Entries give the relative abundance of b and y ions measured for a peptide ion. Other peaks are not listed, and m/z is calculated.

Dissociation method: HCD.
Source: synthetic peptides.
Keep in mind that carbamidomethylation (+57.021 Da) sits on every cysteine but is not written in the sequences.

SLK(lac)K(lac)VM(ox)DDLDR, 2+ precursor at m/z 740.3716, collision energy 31
175.1190[0.887] [y1]
201.1234[0.463] [b2]
290.1459[0.209] [y2]
401.2395[1.000] [b3]
403.2299[0.229] [y3]
518.2569[0.258] [y4]
601.3555[0.131] [b4]
633.2839[0.181] [y5]
640.3135[0.445] [y9 2+]
653.3158[0.004] [b10 2+]
700.4240[0.040] [b5]
780.3193[0.394] [y6]
879.3876[0.839] [y7]
1077.5133[0.034] [b8]
1079.5038[0.759] [y8]
1190.5973[0.011] [b9]
1279.6199[0.408] [y9]

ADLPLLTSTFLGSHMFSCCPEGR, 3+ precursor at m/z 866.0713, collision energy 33
175.1190[0.226] [y1]
187.0713[0.201] [b2]
232.1404[0.336] [y2]
300.1554[0.242] [b3]
397.2082[0.281] [b4]
458.2358[0.414] [y4]
510.2922[0.240] [b5]
618.2664[0.208] [y5]
640.7521[0.226] [y10 2+]
684.2681[0.056] [y11 2+]
712.7788[0.229] [y12 2+]
769.3209[0.260] [y13 2+]
778.2971[0.234] [y6]
842.8551[0.320] [y14 2+]
865.3291[0.707] [y7]
893.3789[0.334] [y15 2+]
936.8950[0.553] [y16 2+]
987.4188[1.000] [y17 2+]
1012.3975[0.976] [y8]
1043.9608[0.910] [y18 2+]
1059.5721[0.045] [b10]
1100.5028[0.290] [y19 2+]
1143.4380[0.916] [y9]
1149.0292[0.574] [y20 2+]
1280.4969[0.563] [y10]
1367.5289[0.318] [y11]
1424.5504[0.993] [y12]
1537.6345[0.436] [y13]
1684.7029[0.185] [y14]
1785.7506[0.080] [y15]
1872.7826[0.078] [y16]

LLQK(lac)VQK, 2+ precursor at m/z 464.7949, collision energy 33
147.1128[0.366] [y1]
227.1754[0.270] [b2]
275.1714[0.336] [y2]
374.2398[0.367] [y3]
408.2529[0.087] [y6 2+]
555.3501[0.069] [b4]
574.3559[0.468] [y4]
702.4145[1.000] [y5]
815.4985[0.665] [y6]

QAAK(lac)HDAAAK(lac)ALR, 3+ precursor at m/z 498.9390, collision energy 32
175.1190[0.673] [y1]
200.1030[0.059] [b2]
236.1317[0.170] [b4 2+]
271.1401[0.019] [b3]
280.1818[0.152] [y4 2+]
288.2030[0.111] [y2]
315.7003[0.150] [y5 2+]
351.2189[0.119] [y6 2+]
359.2401[0.625] [y3]
433.2118[0.482] [b8 2+]
468.7303[0.017] [b9 2+]
471.2562[0.016] [b4]
512.7803[0.219] [y9 2+]
559.3562[0.363] [y4]
608.3151[0.027] [b5]
612.8384[0.032] [y10 2+]
630.3933[1.000] [y5]
683.8755[0.084] [y12 2+]
701.4304[0.440] [y6]
772.4676[0.283] [y7]
794.3792[0.033] [b7]
865.4163[0.012] [b8]
887.4945[0.371] [y8]
936.4534[0.113] [b9]
1024.5535[0.019] [y9]

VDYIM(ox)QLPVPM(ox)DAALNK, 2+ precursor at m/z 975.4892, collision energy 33
147.1128[0.156] [y1]
215.1026[0.193] [b2]
261.1557[0.338] [y2]
374.2398[0.186] [y3]
378.1660[0.677] [b3]
445.2769[0.198] [y4]
491.2500[0.226] [b4]
516.3140[0.299] [y5]
631.3409[0.119] [y6]
638.2854[0.131] [b5]
766.3440[0.109] [b6]
778.3763[0.044] [y7]
875.4291[1.000] [y8]
879.4280[0.062] [b7]
974.4976[0.034] [y9]
1071.5503[0.576] [y10]
1184.6344[0.094] [y11]

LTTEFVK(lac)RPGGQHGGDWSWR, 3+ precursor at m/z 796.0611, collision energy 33
175.1190[0.268] [y1]
215.1390[0.271] [b2]
500.7228[0.148] [y8 2+]
634.3096[0.670] [y4]
670.3000[0.173] [y12 2+]
748.3505[0.311] [y13 2+]
749.3365[0.129] [y5]
806.3580[0.065] [y6]
848.4086[0.665] [y14 2+]
863.3795[0.412] [y7]
897.9427[0.878] [y15 2+]
971.4770[1.000] [y16 2+]
1000.4384[0.082] [y8]
1035.9983[0.595] [y17 2+]
1086.5221[0.856] [y18 2+]
1137.0459[0.387] [y19 2+]
1339.5927[0.267] [y12]
1386.7375[0.102] [b12]

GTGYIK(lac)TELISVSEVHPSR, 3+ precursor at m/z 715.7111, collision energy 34
159.0764[0.074] [b2]
175.1190[0.098] [y1]
216.0979[0.049] [b3]
248.6350[0.041] [y4 2+]
262.1510[0.027] [y2]
298.1692[0.020] [y5 2+]
359.2037[0.571] [y3]
379.1612[0.130] [b4]
406.2065[0.065] [y7 2+]
455.7407[0.023] [y8 2+]
492.2453[0.054] [b5]
496.2627[0.346] [y4]
499.2567[0.084] [y9 2+]
555.7988[0.071] [y10 2+]
595.3311[0.190] [y5]
612.3408[0.026] [y11 2+]
667.8638[0.013] [b12 2+]
676.8621[0.040] [y12 2+]
692.3614[0.028] [b6]
724.3737[0.146] [y6]
727.3859[0.121] [y13 2+]
793.4091[0.033] [b7]
811.4057[0.645] [y7]
827.4440[0.077] [y14 2+]
883.9860[0.015] [y15 2+]
910.4741[0.224] [y8]
997.5061[1.000] [y9]
1035.5356[0.025] [b9]
1110.5902[0.368] [y10]
1148.6198[0.013] [b10]
1223.6743[0.155] [y11]
1334.7202[0.010] [b12]
1352.7168[0.101] [y12]
1453.7645[0.162] [y13]
1653.8806[0.017] [y14]

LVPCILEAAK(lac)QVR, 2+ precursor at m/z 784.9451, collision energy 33
175.1190[0.171] [y1]
213.1598[0.125] [b2]
274.1874[0.041] [y2]
310.2125[0.013] [b3]
402.2459[0.086] [y3]
602.3621[0.134] [y4]
673.3992[0.259] [y5]
744.4363[0.543] [y6]
873.4789[0.678] [y7]
986.5629[1.000] [y8]
1099.6470[0.624] [y9]